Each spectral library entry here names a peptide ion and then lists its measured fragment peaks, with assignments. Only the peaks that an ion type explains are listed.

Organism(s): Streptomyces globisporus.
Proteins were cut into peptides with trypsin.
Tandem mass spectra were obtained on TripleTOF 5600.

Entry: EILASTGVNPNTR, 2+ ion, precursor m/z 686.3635
[86.10,76%] "imm. L/I"
[215.14,87%] "a2"
[243.14,100%] "b2"
[338.20,60%] "b3-H2O"
[487.25,52%] "y4"
[601.31,78%] "y5"
[757.39,100%] "y7"
[858.43,50%] "y8"
[945.47,97%] "y9"
[1016.51,92%] "y10"
[1129.60,64%] "y11"
ID confidence: confident

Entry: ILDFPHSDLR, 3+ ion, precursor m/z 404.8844
[86.10,100%] "imm. L/I"
[110.07,6%] "imm. H"
[120.08,19%] "imm. F"
[199.18,44%] "a2"
[227.17,11%] "b2"
[229.12,10%] "int. LD"
[288.21,38%] "y2"
[314.17,11%] "y5^2"
[362.69,19%] "y6^2"
[436.23,12%] "y7^2"
[437.17,11%] "int. PHSD"
[490.26,10%] "y4"
[493.73,43%] "y8^2"
[550.28,36%] "y9^2"
[627.31,12%] "y5"
[724.37,22%] "y6"
ID confidence: confident